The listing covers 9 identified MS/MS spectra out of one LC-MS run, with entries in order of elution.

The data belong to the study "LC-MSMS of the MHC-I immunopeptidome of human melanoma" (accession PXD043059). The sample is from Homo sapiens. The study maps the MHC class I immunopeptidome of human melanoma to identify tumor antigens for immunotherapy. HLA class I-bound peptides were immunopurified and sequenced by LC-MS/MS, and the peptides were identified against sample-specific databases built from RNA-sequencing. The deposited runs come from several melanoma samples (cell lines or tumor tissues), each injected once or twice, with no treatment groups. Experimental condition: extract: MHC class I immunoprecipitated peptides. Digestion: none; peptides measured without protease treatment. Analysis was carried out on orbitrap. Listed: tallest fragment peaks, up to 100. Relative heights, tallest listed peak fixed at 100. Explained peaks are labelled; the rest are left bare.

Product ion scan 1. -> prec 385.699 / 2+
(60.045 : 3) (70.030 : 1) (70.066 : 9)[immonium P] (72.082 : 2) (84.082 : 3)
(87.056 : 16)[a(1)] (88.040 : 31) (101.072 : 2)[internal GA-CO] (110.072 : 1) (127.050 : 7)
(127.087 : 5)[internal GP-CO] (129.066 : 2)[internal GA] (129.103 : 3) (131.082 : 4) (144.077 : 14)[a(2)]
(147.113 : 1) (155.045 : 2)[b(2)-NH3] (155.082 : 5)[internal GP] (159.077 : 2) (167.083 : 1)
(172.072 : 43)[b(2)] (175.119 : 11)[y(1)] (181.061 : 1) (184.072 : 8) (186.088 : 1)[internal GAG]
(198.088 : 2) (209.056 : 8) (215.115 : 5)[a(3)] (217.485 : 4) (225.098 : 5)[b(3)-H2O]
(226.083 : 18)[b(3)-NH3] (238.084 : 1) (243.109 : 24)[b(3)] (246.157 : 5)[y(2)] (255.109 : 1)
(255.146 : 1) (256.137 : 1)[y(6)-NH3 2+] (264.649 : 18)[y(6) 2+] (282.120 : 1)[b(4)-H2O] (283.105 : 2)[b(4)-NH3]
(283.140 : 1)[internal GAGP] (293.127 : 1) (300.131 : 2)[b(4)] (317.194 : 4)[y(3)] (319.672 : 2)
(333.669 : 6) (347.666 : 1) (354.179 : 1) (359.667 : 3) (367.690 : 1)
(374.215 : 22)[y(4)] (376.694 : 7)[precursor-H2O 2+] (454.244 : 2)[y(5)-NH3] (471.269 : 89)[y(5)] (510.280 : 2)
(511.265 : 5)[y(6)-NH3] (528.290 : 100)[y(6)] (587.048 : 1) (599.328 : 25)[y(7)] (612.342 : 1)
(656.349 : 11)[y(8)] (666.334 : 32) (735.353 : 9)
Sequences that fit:
* NGAGPGAAR: very strong, 99%
Neutral mass: 769.383 Da

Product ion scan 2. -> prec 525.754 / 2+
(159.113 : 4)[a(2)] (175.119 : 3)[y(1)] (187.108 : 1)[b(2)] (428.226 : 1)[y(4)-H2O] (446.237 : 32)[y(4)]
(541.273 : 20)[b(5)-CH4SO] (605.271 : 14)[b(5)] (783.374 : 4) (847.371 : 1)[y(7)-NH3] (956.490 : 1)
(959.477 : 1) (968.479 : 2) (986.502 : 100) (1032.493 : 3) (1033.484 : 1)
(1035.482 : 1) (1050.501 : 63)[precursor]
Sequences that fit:
* SVM(+15.99)RDPSSR: strong, 90%
Neutral mass: 1049.493 Da

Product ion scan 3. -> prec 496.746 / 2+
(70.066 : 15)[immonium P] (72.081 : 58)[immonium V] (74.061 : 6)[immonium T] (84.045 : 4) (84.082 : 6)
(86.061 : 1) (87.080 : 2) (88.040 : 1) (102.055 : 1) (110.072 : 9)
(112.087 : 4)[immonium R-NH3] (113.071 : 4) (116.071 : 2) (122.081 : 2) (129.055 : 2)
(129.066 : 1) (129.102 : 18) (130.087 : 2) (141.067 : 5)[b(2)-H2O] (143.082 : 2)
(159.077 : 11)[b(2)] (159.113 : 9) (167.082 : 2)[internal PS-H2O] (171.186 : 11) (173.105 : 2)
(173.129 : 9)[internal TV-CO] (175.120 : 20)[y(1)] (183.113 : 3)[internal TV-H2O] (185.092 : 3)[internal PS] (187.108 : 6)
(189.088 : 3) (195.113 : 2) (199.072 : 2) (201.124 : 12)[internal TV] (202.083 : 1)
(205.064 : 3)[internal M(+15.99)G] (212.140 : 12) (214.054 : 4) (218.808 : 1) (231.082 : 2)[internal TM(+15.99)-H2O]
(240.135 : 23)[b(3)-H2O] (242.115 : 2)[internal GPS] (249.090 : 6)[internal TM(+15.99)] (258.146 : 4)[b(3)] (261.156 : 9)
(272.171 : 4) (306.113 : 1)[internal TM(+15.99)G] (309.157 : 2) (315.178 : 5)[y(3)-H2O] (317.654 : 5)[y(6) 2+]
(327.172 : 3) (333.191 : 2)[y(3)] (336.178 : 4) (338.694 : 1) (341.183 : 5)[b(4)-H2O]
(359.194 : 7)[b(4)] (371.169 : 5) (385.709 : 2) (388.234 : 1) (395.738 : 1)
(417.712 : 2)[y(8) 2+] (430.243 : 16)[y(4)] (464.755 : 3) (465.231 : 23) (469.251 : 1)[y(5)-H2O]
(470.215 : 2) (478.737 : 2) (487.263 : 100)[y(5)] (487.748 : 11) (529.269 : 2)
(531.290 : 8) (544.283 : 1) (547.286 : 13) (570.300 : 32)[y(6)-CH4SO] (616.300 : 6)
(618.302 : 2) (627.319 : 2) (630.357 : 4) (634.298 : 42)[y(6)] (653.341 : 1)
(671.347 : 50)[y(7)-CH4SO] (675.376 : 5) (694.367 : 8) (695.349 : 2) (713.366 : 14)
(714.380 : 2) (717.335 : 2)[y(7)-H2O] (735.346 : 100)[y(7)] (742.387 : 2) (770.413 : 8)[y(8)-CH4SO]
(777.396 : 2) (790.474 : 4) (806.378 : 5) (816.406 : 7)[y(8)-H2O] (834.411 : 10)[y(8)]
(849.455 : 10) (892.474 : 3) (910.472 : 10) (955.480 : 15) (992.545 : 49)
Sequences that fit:
* GTVTM(+15.99)GPSAR: very strong, 99%
Neutral mass: 991.477 Da

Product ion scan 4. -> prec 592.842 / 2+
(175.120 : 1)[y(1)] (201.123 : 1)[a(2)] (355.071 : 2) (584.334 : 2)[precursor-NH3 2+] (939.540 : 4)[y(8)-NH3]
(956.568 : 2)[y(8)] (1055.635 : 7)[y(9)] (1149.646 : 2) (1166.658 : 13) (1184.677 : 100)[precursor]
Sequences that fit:
* EVPREKLASR: strong, 90%
Neutral mass: 1183.669 Da

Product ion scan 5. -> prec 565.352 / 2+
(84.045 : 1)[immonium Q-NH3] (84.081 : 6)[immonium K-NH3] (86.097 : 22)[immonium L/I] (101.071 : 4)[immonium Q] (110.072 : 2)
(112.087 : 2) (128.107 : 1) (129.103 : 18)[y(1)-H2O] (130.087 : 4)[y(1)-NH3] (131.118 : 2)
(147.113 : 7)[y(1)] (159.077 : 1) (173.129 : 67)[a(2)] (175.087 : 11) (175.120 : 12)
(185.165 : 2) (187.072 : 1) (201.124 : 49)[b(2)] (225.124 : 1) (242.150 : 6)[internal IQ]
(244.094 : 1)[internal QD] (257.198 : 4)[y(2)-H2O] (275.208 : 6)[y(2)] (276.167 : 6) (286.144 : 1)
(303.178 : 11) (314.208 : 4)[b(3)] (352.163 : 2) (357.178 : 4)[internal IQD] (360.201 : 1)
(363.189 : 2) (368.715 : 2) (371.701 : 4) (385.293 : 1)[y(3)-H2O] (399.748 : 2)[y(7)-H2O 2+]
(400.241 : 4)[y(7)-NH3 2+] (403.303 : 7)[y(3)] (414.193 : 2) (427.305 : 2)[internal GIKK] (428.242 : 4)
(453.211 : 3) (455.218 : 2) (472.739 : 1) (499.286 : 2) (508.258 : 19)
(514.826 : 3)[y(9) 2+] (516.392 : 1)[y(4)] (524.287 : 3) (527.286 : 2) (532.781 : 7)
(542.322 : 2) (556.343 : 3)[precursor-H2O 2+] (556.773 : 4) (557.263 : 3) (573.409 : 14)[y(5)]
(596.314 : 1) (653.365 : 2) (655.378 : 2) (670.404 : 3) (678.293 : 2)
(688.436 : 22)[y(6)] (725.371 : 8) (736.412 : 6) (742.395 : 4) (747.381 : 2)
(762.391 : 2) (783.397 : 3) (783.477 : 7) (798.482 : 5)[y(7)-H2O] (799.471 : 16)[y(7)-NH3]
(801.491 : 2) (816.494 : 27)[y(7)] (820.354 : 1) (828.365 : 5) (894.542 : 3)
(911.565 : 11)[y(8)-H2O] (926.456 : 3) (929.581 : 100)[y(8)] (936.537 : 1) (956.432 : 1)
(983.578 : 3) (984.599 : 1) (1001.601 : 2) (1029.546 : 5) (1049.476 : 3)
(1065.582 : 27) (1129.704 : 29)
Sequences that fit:
* TVIQDGIKKK: very strong, 99%
Neutral mass: 1128.689 Da

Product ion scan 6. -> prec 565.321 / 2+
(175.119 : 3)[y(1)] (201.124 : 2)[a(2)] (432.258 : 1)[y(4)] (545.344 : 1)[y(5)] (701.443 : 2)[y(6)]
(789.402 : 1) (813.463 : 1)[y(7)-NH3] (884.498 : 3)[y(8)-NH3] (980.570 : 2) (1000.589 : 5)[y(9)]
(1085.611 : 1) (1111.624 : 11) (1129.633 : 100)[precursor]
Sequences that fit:
* EVAERLGVTR: strong, 90%
Neutral mass: 1128.627 Da

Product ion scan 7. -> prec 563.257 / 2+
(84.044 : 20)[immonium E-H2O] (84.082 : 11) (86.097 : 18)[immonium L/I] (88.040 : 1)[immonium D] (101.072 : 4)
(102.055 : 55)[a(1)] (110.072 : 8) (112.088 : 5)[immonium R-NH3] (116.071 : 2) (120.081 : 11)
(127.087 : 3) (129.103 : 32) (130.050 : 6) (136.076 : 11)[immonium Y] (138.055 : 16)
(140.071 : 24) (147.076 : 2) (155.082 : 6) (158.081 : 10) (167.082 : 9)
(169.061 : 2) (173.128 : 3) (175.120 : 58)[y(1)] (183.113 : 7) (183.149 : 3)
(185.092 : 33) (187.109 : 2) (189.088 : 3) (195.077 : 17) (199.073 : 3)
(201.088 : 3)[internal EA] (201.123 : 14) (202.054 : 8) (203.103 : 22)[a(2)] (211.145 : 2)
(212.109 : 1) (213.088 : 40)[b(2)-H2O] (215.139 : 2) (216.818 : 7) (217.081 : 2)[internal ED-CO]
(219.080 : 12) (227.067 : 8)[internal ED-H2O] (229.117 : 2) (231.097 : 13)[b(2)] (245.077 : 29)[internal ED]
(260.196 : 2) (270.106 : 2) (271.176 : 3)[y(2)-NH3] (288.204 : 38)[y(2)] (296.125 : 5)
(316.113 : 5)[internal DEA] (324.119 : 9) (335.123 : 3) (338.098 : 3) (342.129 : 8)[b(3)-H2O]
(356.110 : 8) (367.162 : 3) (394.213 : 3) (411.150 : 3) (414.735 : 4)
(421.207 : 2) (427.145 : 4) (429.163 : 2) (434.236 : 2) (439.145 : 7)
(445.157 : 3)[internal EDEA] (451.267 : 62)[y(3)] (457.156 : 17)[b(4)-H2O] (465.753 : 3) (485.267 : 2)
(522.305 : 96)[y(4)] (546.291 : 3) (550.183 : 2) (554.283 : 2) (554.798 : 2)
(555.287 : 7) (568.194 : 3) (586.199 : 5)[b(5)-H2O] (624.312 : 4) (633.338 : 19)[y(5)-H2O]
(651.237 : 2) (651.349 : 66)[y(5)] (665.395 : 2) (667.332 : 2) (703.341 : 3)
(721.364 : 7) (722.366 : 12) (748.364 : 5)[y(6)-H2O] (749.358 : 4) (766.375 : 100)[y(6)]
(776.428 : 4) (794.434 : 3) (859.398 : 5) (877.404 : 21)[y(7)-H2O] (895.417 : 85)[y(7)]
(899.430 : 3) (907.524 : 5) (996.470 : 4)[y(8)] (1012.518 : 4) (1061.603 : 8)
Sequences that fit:
* ETEDEAYLR: very strong, 99%
Neutral mass: 1124.499 Da

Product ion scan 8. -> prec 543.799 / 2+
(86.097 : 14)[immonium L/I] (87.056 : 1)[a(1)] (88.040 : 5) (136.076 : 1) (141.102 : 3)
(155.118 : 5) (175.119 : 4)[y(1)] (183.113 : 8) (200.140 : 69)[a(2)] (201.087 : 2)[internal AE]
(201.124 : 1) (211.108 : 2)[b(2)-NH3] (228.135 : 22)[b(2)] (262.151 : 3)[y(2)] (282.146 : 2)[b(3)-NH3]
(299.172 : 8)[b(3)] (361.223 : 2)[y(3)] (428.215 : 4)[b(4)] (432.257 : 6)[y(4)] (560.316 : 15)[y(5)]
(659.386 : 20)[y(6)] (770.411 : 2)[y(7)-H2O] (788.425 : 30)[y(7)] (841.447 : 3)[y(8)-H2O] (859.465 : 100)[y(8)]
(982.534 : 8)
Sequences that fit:
* NIAEVQAVSR: very strong, 99%
Neutral mass: 1085.583 Da

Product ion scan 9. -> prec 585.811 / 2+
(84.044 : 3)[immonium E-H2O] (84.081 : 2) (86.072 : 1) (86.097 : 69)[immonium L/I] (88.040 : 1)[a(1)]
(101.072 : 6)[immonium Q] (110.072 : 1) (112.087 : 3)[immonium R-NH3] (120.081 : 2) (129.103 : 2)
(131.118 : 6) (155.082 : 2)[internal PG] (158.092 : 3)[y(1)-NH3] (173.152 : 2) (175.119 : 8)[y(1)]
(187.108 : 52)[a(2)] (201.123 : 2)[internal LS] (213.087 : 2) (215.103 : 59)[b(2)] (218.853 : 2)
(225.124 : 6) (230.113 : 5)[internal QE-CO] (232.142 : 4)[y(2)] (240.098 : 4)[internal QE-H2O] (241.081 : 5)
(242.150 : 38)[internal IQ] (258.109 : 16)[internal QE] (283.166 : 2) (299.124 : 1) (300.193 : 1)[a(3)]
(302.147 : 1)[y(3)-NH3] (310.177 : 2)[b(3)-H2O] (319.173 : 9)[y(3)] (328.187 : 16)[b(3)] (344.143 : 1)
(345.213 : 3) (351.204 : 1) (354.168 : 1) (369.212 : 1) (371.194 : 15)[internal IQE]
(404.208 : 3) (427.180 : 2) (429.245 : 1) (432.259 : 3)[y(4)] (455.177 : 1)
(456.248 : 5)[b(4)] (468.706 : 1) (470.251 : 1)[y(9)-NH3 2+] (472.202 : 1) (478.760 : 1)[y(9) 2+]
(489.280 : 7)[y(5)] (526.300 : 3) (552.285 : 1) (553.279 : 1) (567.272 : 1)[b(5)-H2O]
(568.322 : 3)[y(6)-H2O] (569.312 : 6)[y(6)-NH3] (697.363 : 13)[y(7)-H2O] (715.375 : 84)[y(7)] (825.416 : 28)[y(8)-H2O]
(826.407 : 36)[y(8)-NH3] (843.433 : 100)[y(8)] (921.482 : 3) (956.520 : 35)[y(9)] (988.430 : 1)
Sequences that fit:
* DVIQEPGLSGR: very strong, 99%
Neutral mass: 1169.607 Da